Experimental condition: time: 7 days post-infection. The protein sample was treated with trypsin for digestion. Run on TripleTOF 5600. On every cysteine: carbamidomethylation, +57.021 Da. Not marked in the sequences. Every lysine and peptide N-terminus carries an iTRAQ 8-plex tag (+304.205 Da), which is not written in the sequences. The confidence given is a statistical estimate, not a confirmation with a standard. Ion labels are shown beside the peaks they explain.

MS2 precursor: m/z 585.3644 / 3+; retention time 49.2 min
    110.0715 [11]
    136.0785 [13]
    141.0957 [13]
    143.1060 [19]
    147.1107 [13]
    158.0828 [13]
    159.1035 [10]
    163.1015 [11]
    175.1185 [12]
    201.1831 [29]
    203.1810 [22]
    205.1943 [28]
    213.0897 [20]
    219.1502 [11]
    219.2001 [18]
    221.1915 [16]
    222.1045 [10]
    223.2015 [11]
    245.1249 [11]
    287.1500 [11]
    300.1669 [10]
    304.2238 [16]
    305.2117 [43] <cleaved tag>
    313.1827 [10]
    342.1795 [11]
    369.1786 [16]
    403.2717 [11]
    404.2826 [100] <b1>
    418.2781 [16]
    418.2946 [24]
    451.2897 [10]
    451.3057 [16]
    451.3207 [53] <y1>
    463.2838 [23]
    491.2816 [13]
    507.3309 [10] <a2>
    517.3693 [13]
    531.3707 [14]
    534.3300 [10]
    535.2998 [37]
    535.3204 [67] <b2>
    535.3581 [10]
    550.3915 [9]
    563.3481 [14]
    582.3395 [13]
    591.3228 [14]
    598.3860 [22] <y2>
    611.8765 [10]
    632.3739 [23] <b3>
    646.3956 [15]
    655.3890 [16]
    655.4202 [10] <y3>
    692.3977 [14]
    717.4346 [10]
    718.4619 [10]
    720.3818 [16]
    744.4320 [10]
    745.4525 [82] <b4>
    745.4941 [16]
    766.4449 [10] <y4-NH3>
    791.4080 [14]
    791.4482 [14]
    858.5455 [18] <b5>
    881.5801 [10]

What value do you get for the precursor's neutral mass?
With 1.00728 as the proton mass, (m/z − 1.00728) × 3 = 1753.071 Da.

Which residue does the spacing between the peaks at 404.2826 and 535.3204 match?
Observed difference: 131.0378. Matching residue: methionine (M). Residue mass: 131.0405.

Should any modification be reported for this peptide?
No, none.

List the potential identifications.
1. VMPLIIQGFK | 0.99

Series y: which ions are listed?
y1, y2 and y3.